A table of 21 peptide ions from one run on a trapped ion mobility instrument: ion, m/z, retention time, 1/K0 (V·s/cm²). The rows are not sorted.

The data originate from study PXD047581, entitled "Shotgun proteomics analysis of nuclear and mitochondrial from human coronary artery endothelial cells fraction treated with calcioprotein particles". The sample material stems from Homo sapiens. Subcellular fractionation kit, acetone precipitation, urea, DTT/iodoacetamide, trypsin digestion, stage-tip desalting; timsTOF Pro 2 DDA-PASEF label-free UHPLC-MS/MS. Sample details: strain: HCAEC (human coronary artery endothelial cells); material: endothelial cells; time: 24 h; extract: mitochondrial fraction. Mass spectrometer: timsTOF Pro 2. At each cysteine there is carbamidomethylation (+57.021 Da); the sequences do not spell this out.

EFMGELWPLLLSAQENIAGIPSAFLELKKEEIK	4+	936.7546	54.1	1.088
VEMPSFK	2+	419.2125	22.2	0.749
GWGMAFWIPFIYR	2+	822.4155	53.6	1.050
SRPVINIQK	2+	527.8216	11.2	0.854
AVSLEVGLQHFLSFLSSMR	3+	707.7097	53.7	0.953
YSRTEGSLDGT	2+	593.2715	9.6	0.869
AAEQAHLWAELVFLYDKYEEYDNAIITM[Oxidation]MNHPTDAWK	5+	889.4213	52.1	1.060
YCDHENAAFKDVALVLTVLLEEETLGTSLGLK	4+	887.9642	54.4	1.140
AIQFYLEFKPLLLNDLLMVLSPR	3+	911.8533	54.5	1.156
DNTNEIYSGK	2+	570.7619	11.1	0.832
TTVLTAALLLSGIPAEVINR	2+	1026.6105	53.1	1.275
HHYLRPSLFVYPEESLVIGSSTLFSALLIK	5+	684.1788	52.5	0.990
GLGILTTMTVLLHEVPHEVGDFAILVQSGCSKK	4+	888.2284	53.2	1.099
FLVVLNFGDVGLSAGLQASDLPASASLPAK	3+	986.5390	52.4	1.210
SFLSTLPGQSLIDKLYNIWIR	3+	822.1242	53.3	0.963
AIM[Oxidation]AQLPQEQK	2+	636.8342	15.8	0.903
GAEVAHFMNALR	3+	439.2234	26.6	0.732
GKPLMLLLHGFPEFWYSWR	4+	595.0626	51.1	0.872
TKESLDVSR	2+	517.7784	8.3	0.839
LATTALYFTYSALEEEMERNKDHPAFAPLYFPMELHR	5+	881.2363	51.1	1.095
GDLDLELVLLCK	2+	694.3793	47.2	1.003